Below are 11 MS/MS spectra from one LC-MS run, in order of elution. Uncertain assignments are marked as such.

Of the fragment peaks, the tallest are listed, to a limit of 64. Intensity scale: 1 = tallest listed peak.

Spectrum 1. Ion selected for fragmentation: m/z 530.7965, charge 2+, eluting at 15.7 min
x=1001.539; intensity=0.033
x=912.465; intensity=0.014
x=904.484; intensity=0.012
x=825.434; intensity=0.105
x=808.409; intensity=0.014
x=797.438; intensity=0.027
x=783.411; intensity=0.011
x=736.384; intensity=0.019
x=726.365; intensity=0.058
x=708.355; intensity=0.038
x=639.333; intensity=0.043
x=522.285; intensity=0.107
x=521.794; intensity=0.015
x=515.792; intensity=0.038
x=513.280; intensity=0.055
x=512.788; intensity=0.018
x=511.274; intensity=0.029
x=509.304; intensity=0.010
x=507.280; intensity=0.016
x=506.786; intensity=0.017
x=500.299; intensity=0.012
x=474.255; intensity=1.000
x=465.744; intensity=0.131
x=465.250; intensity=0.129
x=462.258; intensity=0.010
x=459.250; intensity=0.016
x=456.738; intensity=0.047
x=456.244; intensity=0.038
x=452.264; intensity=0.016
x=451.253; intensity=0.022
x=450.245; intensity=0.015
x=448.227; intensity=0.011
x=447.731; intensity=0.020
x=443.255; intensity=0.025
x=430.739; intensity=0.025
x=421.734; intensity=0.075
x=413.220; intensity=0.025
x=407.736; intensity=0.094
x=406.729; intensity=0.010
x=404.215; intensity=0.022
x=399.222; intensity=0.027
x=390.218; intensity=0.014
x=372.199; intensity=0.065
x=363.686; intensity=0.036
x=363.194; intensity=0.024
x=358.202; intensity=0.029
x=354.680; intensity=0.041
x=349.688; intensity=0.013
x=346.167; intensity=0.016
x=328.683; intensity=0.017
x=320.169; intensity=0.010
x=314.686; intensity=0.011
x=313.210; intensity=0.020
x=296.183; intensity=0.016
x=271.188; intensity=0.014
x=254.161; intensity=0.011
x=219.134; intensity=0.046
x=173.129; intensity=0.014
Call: RRSQQSVSL, high
Backbone bonds with an ion: 6 of 8 | Taxon: Homo sapiens | Order not shown by the fragments: S3-Q5
Peak annotations: y2 = 219.134, b2-NH3 = 296.183, b2 = 313.210, b5-NH3^2+ = 320.169, b5^2+ = 328.683, b6-H2O^2+ = 363.194, b6-NH3^2+ = 363.686, b6^2+ = 372.199, b7-NH3^2+ = 413.220, b7^2+ = 421.734, b8-H2O^2+ = 456.244, b8-NH3^2+ = 456.738, b8^2+ = 465.250, b4-NH3 = 511.274, prec-H2O^2+ = 521.794, prec-NH3^2+ = 522.285, b5-NH3 = 639.333, b6-NH3 = 726.365, b7-NH3 = 825.434, y8 = 904.484, b8-NH3 = 912.465

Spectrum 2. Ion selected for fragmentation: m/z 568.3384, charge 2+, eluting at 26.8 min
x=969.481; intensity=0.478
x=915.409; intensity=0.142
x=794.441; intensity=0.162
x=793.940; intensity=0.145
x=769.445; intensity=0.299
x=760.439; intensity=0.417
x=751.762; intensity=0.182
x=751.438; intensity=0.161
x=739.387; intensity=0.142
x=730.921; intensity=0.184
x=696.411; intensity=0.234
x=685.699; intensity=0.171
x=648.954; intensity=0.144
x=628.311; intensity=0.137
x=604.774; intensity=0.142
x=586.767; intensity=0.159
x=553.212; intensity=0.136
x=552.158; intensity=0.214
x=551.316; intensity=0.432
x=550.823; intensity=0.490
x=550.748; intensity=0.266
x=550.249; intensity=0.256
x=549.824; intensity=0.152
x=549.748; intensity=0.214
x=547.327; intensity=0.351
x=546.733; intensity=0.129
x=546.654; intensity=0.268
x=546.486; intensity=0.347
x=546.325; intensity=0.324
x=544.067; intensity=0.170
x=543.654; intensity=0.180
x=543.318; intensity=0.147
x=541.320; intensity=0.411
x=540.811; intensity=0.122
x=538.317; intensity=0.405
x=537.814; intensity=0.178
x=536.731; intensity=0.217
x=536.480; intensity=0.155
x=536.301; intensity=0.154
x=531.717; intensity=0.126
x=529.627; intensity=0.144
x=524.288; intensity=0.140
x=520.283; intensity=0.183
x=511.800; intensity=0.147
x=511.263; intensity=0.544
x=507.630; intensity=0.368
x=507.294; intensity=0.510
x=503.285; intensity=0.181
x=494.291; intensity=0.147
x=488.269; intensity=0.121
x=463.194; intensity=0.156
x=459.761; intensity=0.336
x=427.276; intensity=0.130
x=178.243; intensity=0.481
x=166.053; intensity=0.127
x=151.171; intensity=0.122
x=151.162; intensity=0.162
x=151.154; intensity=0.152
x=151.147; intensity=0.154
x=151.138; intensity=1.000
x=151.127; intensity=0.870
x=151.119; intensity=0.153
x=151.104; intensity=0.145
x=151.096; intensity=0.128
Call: no confident match

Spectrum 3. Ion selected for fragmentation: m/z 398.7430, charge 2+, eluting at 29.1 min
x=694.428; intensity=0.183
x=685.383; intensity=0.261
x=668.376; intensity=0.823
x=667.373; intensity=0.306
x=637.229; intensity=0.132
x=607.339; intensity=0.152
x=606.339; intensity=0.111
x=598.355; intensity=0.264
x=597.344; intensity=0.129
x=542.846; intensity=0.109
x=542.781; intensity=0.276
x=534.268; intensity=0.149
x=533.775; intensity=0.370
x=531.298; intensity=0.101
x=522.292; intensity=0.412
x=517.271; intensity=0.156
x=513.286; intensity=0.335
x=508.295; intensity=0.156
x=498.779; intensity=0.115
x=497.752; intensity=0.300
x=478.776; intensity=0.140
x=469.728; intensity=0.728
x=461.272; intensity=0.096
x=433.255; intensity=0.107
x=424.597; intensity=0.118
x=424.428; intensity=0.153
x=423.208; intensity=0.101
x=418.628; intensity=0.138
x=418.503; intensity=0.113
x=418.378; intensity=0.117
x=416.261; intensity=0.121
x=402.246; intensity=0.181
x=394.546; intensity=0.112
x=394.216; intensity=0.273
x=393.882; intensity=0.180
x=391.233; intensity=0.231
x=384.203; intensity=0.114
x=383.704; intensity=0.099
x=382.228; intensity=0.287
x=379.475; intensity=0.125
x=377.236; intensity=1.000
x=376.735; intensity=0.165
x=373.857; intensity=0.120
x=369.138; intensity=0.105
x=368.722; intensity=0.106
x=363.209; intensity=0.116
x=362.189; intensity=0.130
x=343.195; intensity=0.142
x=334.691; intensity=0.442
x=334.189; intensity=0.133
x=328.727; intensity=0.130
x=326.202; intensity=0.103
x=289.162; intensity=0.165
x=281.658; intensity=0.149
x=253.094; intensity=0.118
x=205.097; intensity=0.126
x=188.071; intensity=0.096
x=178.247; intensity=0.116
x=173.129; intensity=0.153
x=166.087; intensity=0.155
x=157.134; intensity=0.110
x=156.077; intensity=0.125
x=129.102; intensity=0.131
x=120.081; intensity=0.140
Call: unidentified

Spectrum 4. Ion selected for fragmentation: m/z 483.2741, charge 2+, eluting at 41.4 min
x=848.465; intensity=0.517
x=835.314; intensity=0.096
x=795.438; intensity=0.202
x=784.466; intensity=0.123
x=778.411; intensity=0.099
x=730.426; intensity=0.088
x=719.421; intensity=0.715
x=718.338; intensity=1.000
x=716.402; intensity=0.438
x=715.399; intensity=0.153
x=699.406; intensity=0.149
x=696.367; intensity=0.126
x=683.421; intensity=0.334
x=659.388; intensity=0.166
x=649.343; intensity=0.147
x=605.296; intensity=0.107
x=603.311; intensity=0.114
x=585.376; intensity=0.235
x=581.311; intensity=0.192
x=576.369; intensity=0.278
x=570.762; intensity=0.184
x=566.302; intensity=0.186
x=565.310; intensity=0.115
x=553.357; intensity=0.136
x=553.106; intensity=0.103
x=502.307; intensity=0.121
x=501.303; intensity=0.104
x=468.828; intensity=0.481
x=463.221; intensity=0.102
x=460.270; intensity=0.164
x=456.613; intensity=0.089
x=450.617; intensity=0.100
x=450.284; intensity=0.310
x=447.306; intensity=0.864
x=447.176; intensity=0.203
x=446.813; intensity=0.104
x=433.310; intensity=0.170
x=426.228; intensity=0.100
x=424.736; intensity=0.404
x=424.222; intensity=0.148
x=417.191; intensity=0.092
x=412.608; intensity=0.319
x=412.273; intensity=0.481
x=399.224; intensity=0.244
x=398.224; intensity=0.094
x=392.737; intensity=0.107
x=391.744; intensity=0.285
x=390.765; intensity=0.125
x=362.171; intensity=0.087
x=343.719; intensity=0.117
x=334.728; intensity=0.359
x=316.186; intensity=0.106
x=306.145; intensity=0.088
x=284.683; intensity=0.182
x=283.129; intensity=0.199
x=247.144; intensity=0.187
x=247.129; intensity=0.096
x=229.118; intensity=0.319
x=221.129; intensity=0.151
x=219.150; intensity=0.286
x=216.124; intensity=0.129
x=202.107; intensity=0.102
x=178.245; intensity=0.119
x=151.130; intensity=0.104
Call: GIVAHIQEV, moderate
Peak annotations: y2-H2O = 229.118, y2 = 247.129, y7^2+ = 398.224, b8^2+ = 424.736, b5-H2O = 460.270, y6 = 696.367, b7 = 719.421, y7-NH3 = 778.411, y7 = 795.438, b8 = 848.465

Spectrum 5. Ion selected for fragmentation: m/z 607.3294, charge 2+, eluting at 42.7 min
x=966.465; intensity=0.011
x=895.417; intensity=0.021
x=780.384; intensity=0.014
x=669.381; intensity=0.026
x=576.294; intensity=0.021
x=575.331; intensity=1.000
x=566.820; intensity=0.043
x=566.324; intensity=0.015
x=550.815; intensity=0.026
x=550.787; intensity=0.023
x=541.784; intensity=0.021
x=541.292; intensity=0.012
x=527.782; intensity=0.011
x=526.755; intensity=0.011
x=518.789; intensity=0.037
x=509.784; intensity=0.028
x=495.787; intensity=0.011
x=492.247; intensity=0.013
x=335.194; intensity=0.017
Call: not identified

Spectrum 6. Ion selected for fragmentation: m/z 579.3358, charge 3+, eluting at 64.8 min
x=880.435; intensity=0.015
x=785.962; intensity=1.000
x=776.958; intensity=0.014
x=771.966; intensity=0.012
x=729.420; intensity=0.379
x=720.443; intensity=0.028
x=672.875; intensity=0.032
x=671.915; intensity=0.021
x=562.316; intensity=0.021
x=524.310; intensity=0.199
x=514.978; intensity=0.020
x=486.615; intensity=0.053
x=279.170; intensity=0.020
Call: MPKKNRIAIYELLF, low
Peak annotations: y2 = 279.170, b11^2+ = 672.875, b12^2+ = 729.420, b13-H2O^2+ = 776.958, b13^2+ = 785.962

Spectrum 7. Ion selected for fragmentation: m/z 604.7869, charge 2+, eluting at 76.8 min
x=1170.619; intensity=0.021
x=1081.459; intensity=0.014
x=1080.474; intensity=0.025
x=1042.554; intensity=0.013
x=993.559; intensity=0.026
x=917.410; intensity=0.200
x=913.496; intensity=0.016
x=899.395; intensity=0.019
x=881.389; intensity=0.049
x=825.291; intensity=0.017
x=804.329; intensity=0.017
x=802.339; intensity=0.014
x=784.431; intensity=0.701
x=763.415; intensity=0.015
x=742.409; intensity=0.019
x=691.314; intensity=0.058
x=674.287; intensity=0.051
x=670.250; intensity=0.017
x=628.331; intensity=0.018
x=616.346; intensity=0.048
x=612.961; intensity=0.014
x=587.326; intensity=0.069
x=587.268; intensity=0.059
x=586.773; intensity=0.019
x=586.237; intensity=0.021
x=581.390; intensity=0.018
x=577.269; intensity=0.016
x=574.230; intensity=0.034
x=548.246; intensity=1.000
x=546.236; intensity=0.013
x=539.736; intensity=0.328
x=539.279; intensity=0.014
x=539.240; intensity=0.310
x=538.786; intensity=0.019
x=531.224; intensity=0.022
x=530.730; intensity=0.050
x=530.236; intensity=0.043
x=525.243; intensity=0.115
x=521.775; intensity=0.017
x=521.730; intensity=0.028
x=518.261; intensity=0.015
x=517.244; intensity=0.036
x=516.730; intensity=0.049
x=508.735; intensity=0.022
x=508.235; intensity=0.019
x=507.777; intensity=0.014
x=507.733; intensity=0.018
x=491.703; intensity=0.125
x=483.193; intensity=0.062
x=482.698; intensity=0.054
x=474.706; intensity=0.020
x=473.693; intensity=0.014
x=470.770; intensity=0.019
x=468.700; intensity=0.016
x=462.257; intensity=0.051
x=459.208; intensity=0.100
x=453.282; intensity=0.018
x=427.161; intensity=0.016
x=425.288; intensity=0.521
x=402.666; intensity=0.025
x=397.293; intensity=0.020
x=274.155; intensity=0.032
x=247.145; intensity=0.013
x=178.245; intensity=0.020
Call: no peptide assigned

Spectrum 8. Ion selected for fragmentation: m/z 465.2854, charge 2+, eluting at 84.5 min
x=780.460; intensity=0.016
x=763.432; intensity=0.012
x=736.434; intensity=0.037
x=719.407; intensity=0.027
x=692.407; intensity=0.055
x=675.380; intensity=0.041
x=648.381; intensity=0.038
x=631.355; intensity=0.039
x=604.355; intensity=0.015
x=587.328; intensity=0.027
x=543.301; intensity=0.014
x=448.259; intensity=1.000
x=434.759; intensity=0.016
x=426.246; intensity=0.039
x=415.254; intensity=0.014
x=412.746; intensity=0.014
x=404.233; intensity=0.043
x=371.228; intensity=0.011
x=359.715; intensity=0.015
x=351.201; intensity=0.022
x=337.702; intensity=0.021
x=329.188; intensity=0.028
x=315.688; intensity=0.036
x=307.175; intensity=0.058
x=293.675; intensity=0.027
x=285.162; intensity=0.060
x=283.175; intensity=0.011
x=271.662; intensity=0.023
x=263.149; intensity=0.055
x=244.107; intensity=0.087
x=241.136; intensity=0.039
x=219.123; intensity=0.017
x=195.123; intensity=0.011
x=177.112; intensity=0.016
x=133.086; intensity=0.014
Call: unknown

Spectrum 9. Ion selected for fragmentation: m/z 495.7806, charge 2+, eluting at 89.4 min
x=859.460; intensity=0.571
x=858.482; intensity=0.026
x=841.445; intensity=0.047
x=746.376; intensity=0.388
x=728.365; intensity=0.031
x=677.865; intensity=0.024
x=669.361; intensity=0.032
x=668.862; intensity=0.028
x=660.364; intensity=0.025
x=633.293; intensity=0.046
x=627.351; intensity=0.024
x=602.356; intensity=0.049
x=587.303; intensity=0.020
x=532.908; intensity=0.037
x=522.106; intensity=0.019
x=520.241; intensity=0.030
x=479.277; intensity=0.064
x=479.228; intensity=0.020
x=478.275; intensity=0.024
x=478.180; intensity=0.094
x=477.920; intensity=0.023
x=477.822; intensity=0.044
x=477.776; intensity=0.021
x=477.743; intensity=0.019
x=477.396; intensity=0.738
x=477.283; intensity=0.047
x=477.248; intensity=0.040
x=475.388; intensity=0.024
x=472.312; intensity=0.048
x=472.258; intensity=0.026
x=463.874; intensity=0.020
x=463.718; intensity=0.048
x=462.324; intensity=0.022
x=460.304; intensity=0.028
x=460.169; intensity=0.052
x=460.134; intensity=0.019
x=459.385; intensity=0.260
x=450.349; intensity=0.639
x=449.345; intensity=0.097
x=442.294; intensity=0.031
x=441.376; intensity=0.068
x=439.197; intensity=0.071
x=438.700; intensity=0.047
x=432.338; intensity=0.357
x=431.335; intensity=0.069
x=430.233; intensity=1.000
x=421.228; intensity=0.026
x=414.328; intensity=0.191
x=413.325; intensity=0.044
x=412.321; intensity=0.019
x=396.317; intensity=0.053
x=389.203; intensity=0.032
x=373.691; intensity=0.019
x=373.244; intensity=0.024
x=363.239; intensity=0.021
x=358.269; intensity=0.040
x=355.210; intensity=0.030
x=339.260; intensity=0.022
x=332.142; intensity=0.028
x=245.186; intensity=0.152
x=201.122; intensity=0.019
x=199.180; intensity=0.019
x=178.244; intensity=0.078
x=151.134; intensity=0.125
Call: SLDVSMIII, low; TVIDGM(+15.99)LLL, very low
The evidence is split between these peptides.
Peak annotations (first sequence): b2 = 201.122, y2 = 245.186, y3 = 358.269, b6 = 633.293, b7-H2O = 728.365, b7 = 746.376, b8-H2O = 841.445, b8 = 859.460

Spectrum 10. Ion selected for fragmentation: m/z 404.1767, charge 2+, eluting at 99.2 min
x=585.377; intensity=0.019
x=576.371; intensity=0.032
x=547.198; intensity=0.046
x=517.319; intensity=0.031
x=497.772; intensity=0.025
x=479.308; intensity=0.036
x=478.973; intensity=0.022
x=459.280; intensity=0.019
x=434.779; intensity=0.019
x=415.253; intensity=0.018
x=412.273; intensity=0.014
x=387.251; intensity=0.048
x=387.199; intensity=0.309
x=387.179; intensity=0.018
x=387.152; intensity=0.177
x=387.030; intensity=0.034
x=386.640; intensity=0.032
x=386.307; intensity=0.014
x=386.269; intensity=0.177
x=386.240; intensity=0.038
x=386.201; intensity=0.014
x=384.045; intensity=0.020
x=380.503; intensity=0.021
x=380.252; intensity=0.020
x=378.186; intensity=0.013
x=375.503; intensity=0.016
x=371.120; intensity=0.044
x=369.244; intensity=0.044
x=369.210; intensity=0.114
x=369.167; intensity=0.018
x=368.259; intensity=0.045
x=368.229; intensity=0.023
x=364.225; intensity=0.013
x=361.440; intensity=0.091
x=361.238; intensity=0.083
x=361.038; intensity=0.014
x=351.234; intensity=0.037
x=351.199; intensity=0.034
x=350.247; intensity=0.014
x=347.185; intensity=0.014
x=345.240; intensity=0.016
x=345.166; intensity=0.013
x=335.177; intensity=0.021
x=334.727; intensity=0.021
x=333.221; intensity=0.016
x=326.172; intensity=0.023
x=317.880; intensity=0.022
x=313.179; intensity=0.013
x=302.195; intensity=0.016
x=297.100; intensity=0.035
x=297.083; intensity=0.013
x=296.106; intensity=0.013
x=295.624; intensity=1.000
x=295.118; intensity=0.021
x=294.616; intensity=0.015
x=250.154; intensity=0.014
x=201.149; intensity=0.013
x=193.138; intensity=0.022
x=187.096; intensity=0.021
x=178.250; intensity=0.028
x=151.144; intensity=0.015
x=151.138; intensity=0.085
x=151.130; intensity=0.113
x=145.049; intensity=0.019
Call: no confident match

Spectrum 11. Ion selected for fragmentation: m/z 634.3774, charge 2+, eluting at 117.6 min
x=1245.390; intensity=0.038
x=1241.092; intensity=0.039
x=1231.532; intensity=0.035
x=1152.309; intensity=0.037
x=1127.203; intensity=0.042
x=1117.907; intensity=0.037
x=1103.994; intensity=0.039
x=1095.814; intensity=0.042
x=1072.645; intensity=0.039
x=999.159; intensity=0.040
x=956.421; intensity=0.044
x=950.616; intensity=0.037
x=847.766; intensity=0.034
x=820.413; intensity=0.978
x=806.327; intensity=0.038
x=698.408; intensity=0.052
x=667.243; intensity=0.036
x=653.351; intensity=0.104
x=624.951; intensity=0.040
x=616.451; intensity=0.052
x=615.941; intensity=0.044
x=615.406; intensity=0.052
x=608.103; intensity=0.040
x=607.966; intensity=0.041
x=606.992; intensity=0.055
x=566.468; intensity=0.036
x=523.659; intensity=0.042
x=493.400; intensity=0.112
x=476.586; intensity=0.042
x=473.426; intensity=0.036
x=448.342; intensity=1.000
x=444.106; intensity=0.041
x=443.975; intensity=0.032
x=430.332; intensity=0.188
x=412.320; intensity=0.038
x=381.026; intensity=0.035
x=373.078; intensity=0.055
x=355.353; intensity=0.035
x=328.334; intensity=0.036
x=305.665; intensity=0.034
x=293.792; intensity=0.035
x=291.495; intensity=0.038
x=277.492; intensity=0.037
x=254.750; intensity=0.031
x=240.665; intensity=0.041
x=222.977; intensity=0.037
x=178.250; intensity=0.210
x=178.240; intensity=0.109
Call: unknown

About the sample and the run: The origin of the sample is Homo sapiens. There was no protease digestion in this experiment. Fragmentation type: CID.